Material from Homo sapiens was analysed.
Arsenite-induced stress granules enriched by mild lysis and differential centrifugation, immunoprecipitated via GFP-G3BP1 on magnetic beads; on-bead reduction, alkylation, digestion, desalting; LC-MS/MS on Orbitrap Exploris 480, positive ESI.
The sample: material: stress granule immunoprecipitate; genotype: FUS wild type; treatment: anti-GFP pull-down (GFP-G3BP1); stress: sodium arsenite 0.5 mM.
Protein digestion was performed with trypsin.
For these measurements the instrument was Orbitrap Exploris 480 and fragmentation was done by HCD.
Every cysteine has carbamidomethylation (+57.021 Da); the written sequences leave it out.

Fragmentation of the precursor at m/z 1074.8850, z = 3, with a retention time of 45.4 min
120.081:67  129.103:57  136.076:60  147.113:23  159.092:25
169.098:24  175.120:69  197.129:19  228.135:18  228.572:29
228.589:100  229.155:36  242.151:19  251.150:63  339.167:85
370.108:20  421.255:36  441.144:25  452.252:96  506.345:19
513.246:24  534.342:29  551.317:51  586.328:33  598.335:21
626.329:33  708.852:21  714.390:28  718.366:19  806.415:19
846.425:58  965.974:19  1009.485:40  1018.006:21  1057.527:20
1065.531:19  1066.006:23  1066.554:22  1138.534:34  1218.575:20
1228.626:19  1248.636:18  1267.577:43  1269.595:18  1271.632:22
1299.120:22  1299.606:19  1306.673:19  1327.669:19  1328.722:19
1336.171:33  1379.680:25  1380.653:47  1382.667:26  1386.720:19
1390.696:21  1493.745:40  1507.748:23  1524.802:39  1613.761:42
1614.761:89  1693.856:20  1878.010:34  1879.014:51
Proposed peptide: APSGLQGPPQAHQFISLLLEEYGALCQAAR (very likely, 90%)
Chemical formula: C143H224N40O43S | Theoretical neutral mass: 3221.6292 Da | Mass error: +1.2 ppm | Intensity explained: 28% | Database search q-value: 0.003 | Taxon: Homo sapiens | Observed mass: 3221.633 Da | Order not fixed by the main ion series: A1-P2, S3-G7, P8-F14, S16-L17, G23-A24, L25-A29
What each peak is:
- imm(F), 120.081
- imm(Y), 136.076
- b2, 169.098
- y1, 175.120
- a3, 228.135
- int GAL, 242.151
- b14(2+), 708.852
- y6, 718.366
- y8, 846.425
- y9, 1009.485
- y10, 1138.534
- y11, 1267.577
- y23(2+), 1306.673
- y12, 1380.653
- y25-17(2+), 1390.696
- y13, 1493.745
- y15, 1693.856